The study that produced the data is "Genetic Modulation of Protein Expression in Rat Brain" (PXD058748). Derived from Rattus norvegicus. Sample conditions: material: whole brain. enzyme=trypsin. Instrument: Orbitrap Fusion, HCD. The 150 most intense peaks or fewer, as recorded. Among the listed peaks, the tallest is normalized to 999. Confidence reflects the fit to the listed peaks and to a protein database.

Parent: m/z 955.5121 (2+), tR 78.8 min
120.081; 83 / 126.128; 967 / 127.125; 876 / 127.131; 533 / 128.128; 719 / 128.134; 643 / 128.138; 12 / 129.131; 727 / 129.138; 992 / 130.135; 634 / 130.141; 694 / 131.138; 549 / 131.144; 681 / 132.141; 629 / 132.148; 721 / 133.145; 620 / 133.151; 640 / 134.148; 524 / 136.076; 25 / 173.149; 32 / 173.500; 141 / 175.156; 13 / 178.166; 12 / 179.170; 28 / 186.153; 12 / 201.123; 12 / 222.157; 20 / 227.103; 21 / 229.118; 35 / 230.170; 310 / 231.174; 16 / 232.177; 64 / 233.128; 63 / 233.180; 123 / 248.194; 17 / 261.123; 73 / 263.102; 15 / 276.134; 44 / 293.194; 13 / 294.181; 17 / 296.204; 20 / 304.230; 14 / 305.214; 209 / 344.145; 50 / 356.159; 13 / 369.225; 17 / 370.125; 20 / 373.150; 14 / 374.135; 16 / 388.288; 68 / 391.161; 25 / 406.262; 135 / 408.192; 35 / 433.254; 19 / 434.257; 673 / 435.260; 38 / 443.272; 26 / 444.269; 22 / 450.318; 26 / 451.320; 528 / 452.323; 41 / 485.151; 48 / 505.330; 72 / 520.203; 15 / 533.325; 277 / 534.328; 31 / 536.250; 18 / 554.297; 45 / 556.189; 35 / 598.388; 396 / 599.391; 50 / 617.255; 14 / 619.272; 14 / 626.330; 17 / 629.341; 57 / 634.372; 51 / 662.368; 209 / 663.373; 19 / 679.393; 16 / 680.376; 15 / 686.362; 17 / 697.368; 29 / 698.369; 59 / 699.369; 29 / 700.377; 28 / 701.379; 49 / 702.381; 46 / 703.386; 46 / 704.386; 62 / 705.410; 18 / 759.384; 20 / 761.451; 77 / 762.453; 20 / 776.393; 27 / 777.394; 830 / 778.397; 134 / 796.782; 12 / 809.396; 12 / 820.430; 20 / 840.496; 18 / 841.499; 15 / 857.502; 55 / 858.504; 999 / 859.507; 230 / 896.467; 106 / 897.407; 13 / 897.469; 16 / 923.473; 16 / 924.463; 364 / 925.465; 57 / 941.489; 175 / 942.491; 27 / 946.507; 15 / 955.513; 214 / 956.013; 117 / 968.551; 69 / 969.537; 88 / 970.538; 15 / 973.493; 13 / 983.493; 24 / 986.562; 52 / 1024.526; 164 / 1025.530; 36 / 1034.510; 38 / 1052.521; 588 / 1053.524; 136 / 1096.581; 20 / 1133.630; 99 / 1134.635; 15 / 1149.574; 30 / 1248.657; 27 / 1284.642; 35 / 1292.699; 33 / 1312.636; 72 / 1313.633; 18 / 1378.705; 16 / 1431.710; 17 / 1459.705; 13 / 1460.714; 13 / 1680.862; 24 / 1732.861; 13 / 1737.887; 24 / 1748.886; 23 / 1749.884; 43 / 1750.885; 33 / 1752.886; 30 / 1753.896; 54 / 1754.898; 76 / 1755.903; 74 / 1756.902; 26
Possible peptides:
1. (+304.21)-EVEDFQPYFK(+304.21) (prob. 99%)
Modified residues: a TMTpro tag on the N-terminus and a TMTpro tag on K10; Theoretical neutral mass: 1909.0119 Da; Error: -1.2 ppm; Explained intensity: 88%; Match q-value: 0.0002; Precursor neutral mass: 1909.010 Da; Order not shown by the fragments: none
Labelled peaks: 120.081 [Imm-F], 126.128 [tag reporter], 127.125 [tag reporter], 127.131 [tag reporter], 128.128 [tag reporter], 128.134 [tag reporter], 128.138 [tag reporter], 129.131 [tag reporter], 129.138 [tag reporter], 130.135 [tag reporter], 130.141 [tag reporter], 131.138 [tag reporter], 131.144 [tag reporter], 132.141 [tag reporter], 132.148 [tag reporter], 133.145 [tag reporter], 133.151 [tag reporter], 134.148 [tag reporter], 136.076 [Imm-Y], 201.123 [internal-VE-CO], 229.118 [internal-VE], 233.128 [internal-PY-CO], 261.123 [internal-PY], 263.102 [internal-DF], 276.134 [internal-FQ], 305.214 [cleaved tag], 344.145 [internal-VED], 391.161 [internal-DFQ], 406.262 [a1], 408.192 [internal-PYF], 434.257 [b1], 435.260 [b1 isotope], 451.320 [y1], 452.323 [y1 isotope], 505.330 [a2], 520.203 [internal-EDFQ], 533.325 [b2], 534.328 [b2 isotope], 536.250 [internal-FQPY], 598.388 [y2], 599.391 [y2 isotope], 634.372 [a3], 662.368 [b3], 663.373 [b3 isotope], 759.384 [b4-H2O], 761.451 [y3], 762.453 [y3 isotope], 777.394 [b4], 778.397 [b4 isotope], 840.496 [y4-H2O], 841.499 [y4-H2O isotope], 858.504 [y4], 859.507 [y4 isotope], 896.467 [a5], 897.469 [a5 isotope], 924.463 [b5], 925.465 [b5 isotope], 946.507 [parent-H2O^2+], 955.513 [parent^2+], 956.013 [parent^2+ isotope], 969.537 [y5-NH3], 970.538 [y5-NH3 isotope], 986.562 [y5], 1024.526 [a6], 1025.530 [a6 isotope], 1034.510 [b6-H2O], 1052.521 [b6], 1053.524 [b6 isotope], 1133.630 [y6], 1134.635 [y6 isotope], 1149.574 [b7], 1248.657 [y7], 1284.642 [a8], 1312.636 [b8], 1313.633 [b8 isotope], 1431.710 [a9], 1459.705 [b9], 1460.714 [b9 isotope]